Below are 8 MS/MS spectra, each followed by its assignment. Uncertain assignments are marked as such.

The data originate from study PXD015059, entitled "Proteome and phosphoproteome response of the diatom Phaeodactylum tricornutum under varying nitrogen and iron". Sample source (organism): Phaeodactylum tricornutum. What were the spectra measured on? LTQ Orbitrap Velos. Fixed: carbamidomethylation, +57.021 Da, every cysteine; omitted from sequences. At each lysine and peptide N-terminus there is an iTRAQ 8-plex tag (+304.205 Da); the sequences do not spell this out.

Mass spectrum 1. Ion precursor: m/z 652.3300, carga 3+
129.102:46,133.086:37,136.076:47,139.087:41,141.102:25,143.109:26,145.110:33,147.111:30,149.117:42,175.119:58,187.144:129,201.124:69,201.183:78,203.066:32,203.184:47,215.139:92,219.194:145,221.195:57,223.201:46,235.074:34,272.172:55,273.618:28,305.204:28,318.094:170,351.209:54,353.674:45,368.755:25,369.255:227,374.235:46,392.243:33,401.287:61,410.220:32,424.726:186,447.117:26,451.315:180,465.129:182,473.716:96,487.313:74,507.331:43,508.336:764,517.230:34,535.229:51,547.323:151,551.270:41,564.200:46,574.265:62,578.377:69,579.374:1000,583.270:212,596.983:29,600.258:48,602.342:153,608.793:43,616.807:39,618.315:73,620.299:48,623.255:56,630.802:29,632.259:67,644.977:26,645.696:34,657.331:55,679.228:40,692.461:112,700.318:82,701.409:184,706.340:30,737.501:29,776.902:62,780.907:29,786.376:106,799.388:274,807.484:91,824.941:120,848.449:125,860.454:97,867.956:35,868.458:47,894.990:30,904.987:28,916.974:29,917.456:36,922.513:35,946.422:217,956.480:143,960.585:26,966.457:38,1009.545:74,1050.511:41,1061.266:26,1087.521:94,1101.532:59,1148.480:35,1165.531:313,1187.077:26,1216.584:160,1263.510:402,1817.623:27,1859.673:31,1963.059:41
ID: S(ph)IDVM(ox)SDDIAGK (high)
PTMs: phosphorylation on S1 and oxidation on M5; Calculated monoisotopic mass: 1953.9580 Da; Mass error: +5.2 ppm
Assignments: [(451.315, "y1"), (508.336, "y2"), (579.374, "y3"), (692.461, "y4"), (807.484, "y5"), (922.513, "y6"), (1009.545, "y7"), (700.318, "b3"), (799.388, "b4"), (946.422, "b5"), (1148.480, "b7"), (1263.510, "b8"), (487.313, "b2-H3PO4"), (602.342, "b3-H3PO4"), (701.409, "b4-H3PO4"), (848.449, "b5-H3PO4"), (1050.511, "b7-H3PO4"), (1165.531, "b8-H3PO4"), (203.066, "int(SD)"), (235.074, "int(M(ox)S)"), (318.094, "int(SDD)"), (465.129, "int(M(ox)SDD)")]

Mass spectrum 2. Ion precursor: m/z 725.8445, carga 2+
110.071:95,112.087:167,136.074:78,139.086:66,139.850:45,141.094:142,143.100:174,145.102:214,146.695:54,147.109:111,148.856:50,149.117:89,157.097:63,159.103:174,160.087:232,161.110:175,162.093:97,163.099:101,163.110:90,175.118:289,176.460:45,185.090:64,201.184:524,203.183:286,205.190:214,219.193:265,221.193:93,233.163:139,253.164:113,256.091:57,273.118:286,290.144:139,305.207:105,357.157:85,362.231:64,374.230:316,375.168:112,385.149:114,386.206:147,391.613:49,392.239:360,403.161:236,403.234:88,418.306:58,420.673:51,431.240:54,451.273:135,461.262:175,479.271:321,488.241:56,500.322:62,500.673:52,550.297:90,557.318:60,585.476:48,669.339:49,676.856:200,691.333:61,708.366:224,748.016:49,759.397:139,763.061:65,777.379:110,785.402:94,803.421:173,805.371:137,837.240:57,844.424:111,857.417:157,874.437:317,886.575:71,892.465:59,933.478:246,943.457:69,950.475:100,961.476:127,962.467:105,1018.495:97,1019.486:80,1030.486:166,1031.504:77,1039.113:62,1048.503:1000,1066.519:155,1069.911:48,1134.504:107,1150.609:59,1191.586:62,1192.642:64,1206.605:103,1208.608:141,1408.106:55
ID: SSPS(ph)GTFIRD (fairly high); alternatively SS(ph)PSGTFIRD (very low)
PTMs: phosphorylation on S4; Calculated monoisotopic mass: 1449.6808 Da; Mass error: -4.4 ppm
Assignments under the best match: [(290.144, "y2"), (403.234, "y3"), (550.297, "y4"), (708.366, "y6"), (392.239, "b1"), (479.271, "b2"), (1048.503, "b7"), (273.118, "y2-NH3"), (386.206, "y3-NH3"), (691.333, "y6-NH3"), (777.379, "y7-H3PO4"), (874.437, "y8-H3PO4"), (961.476, "y9-H3PO4"), (461.262, "b2-H2O"), (803.421, "b6-H3PO4"), (950.475, "b7-H3PO4"), (1030.486, "b7-H2O"), (451.273, "a2"), (676.856, "prec-H3PO4^2"), (112.087, "imm. R-NH3"), (305.207, "whole tag"), (962.467, "y9-H3PO4 isotope"), (1031.504, "b7-H2O isotope")]

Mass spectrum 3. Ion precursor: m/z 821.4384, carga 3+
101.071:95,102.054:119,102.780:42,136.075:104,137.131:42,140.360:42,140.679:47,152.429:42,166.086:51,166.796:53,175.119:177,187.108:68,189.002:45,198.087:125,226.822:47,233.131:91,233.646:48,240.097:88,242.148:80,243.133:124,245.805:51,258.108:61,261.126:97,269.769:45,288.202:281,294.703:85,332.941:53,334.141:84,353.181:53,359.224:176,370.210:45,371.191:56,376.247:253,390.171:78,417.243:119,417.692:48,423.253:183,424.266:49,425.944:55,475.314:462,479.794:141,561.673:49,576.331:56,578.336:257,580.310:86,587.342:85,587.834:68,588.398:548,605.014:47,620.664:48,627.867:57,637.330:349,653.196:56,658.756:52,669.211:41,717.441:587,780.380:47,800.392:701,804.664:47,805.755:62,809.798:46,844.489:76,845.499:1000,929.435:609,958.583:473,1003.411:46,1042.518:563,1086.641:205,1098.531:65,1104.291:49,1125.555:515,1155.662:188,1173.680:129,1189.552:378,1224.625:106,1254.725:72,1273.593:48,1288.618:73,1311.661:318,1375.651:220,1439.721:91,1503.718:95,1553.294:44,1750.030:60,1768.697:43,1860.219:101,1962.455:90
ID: AVLEQLQSVM(ox)LEYGYEIR at M+1 (high)
PTMs: oxidation on M10; Calculated monoisotopic mass: 2460.2877 Da
Assignments: [(175.119, "y1"), (288.202, "y2"), (417.243, "y3"), (580.310, "y4"), (637.330, "y5"), (800.392, "y6"), (929.435, "y7"), (1042.518, "y8"), (1189.552, "y9"), (1288.618, "y10"), (1375.651, "y11"), (1503.718, "y12"), (376.247, "b1"), (475.314, "b2"), (588.398, "b3"), (717.441, "b4"), (845.499, "b5"), (958.583, "b6"), (1086.641, "b7"), (1173.680, "b8"), (1125.555, "y9-CH4SO"), (1224.625, "y10-CH4SO"), (1311.661, "y11-CH4SO"), (1439.721, "y12-CH4SO"), (1155.662, "b8-H2O"), (1254.725, "b9-H2O"), (187.108, "int(SV)"), (233.131, "int(M(ox)L-CO)"), (240.097, "int(EQ-H2O)"), (242.148, "int(QL)"), (243.133, "int(LE)"), (258.108, "int(EQ)"), (261.126, "int(M(ox)L)"), (334.141, "int(SVM(ox))"), (353.181, "int(LEQ-H2O)"), (370.210, "int(QLQ)"), (371.191, "int(LEQ)"), (390.171, "int(M(ox)LE)"), (101.071, "imm. Q"), (102.054, "imm. E"), (136.075, "imm. Y")]

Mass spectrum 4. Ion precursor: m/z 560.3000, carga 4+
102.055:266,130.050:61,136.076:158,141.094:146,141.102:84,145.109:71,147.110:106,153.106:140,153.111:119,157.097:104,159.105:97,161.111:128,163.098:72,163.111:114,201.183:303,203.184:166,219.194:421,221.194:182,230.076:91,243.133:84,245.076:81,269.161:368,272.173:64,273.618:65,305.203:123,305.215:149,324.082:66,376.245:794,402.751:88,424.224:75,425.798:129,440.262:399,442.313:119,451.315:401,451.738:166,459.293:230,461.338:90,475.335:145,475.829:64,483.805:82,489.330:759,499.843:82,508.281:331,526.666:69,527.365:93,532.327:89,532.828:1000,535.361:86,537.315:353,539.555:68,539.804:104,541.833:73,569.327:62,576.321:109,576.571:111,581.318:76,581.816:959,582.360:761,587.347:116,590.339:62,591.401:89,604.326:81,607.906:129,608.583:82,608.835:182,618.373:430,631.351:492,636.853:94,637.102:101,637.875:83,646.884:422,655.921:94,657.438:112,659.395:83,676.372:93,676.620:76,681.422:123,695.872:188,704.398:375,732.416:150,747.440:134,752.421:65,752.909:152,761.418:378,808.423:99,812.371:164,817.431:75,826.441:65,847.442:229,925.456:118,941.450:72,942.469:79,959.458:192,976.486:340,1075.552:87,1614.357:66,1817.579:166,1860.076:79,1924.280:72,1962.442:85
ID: ALENDEVFIRQS(ph)K at M+1 (high)
PTMs: phosphorylation on S12; Calculated monoisotopic mass: 2236.1714 Da
Assignments: [(451.315, "y1"), (451.738, "y4^2"), (508.281, "y5^2"), (581.816, "y6^2"), (631.351, "y7^2"), (695.872, "y8^2"), (376.245, "b1"), (489.330, "b2"), (618.373, "b3"), (732.416, "b4"), (847.442, "b5"), (976.486, "b6"), (1075.552, "b7"), (402.751, "y4-H3PO4^2"), (459.293, "y5-H3PO4^2"), (532.828, "y6-H3PO4^2"), (582.360, "y7-H3PO4^2"), (646.884, "y8-H3PO4^2"), (704.398, "y9-H3PO4^2"), (761.418, "y10-H3PO4^2"), (959.458, "b6-NH3"), (461.338, "a2"), (230.076, "int(ND)"), (243.133, "int(LE)"), (245.076, "int(DE)"), (102.055, "imm. E"), (305.215, "whole tag")]

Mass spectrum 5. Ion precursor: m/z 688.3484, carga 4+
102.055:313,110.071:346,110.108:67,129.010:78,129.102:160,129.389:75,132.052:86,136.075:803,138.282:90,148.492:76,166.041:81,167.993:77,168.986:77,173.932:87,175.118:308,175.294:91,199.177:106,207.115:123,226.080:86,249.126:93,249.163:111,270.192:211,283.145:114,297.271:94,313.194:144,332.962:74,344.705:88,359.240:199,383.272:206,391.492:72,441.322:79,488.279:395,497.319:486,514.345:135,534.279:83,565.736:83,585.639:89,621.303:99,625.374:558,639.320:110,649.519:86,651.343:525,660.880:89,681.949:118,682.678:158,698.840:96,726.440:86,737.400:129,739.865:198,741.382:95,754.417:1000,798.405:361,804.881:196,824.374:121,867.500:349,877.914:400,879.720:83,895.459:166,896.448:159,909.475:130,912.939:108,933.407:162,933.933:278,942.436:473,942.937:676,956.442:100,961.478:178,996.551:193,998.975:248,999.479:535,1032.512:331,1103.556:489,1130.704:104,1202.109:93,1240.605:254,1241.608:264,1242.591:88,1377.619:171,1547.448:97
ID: unassigned

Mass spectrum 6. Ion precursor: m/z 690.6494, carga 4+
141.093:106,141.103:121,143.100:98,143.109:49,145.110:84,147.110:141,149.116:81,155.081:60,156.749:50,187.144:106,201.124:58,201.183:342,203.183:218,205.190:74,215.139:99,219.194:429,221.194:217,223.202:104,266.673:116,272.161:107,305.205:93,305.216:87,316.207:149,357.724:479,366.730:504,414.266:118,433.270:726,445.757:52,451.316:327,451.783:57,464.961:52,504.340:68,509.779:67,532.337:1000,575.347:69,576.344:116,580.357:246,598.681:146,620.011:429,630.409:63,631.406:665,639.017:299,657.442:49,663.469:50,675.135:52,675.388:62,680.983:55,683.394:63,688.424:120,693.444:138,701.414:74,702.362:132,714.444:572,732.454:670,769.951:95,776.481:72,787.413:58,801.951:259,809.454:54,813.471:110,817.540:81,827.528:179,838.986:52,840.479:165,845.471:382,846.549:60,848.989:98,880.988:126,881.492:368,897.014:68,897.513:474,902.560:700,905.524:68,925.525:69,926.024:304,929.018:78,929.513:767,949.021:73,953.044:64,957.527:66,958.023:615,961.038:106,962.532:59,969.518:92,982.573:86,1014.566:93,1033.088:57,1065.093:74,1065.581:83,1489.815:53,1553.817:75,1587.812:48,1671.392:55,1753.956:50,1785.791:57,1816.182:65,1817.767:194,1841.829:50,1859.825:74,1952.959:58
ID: QVVTLGPASSNKEM(ox)IEK (high)
PTMs: oxidation on M14; Calculated monoisotopic mass: 2758.5667 Da; Mass error: +0.7 ppm
Assignments: [(451.316, "y1"), (580.357, "y2"), (693.444, "y3"), (840.479, "y4"), (969.518, "y5"), (701.414, "y6^2"), (801.951, "y8^2"), (845.471, "y9^2"), (880.988, "y10^2"), (929.513, "y11^2"), (620.011, "y11^3"), (958.023, "y12^2"), (639.017, "y12^3"), (1014.566, "y13^2"), (1065.093, "y14^2"), (433.270, "b1"), (532.337, "b2"), (631.406, "b3"), (732.454, "b4"), (902.560, "b6"), (776.481, "y4-CH4SO"), (905.524, "y5-CH4SO"), (769.951, "y8-CH4SO^2"), (813.471, "y9-CH4SO^2"), (848.989, "y10-CH4SO^2"), (897.513, "y11-CH4SO^2"), (926.024, "y12-CH4SO^2"), (949.021, "y12-H2O^2"), (982.573, "y13-CH4SO^2"), (1033.088, "y14-CH4SO^2"), (714.444, "b4-H2O"), (827.528, "b5-H2O"), (504.340, "a2"), (155.081, "int(GP)"), (187.144, "int(TL-CO)"), (201.124, "int(VT)"), (215.139, "int(TL)"), (272.161, "int(TLG)"), (305.216, "whole tag"), (1065.581, "y14^2 isotope")]

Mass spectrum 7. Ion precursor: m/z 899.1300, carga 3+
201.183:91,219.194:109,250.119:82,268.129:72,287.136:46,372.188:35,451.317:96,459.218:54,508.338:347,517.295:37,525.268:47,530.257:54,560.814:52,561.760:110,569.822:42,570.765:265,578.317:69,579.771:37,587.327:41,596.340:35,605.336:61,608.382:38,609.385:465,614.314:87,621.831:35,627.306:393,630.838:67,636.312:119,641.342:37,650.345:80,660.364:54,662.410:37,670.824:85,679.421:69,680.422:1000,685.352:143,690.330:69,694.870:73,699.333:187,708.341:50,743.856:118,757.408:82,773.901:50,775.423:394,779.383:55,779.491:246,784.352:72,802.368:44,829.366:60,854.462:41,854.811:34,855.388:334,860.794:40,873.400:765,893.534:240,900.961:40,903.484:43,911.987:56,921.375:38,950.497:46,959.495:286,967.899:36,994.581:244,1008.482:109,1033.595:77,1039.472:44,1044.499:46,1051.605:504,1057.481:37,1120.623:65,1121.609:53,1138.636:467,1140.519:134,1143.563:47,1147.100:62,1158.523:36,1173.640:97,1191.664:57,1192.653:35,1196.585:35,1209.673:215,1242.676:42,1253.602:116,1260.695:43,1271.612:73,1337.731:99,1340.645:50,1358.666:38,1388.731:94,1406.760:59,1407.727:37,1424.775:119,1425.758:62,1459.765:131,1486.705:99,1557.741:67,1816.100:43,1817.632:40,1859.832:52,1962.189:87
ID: S(ph)QTTAPSTLSGAASGTNVATGK (medium); alternatively SQT(ph)TAPSTLSGAASGTNVATGK (very low)
Assignments under the best match: [(451.317, "y1"), (508.338, "y2"), (609.385, "y3"), (680.422, "y4"), (779.491, "y5"), (893.534, "y6"), (994.581, "y7"), (1051.605, "y8"), (1138.636, "y9"), (569.822, "y9^2"), (1209.673, "y10"), (605.336, "y10^2"), (1337.731, "y12"), (1424.775, "y13"), (911.987, "y17^2"), (802.368, "b4"), (873.400, "b5"), (1057.481, "b7"), (1158.523, "b8"), (1271.612, "b9"), (1486.705, "b12"), (1557.741, "b13"), (662.410, "y4-H2O"), (1033.595, "y8-H2O"), (517.295, "y8-H2O^2"), (1120.623, "y9-H2O"), (1121.609, "y9-NH3"), (560.814, "y9-H2O^2"), (1191.664, "y10-H2O"), (1192.653, "y10-NH3"), (596.340, "y10-H2O^2"), (660.364, "y12-H2O^2"), (1406.760, "y13-H2O"), (1407.727, "y13-NH3"), (854.462, "y16-H2O^2"), (903.484, "y17-NH3^2"), (784.352, "b4-H2O"), (775.423, "b5-H3PO4"), (855.388, "b5-H2O"), (1039.472, "b7-H2O"), (1140.519, "b8-H2O"), (1173.640, "b9-H3PO4"), (1253.602, "b9-H2O"), (1340.645, "b10-H2O"), (1388.731, "b12-H3PO4"), (1459.765, "b13-H3PO4"), (287.136, "int(SGAA)"), (372.188, "int(GTNV)"), (1425.758, "y13 isotope")]

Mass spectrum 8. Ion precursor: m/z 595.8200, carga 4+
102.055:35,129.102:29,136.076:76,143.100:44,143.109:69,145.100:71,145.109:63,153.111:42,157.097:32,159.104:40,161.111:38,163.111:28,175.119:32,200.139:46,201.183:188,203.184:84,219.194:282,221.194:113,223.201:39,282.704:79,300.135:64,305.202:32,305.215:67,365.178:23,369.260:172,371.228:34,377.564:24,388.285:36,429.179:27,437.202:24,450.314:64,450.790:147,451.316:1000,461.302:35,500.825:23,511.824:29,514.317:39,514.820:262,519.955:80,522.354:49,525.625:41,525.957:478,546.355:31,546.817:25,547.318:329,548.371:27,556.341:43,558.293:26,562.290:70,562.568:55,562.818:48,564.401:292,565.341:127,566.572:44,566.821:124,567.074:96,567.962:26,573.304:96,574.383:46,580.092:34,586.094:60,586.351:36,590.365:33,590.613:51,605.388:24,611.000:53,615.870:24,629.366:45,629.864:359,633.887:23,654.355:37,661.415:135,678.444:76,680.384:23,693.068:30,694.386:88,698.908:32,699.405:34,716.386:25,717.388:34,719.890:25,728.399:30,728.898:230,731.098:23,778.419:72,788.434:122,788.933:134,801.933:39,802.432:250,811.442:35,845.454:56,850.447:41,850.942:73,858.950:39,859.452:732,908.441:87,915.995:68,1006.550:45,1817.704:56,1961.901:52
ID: no confident match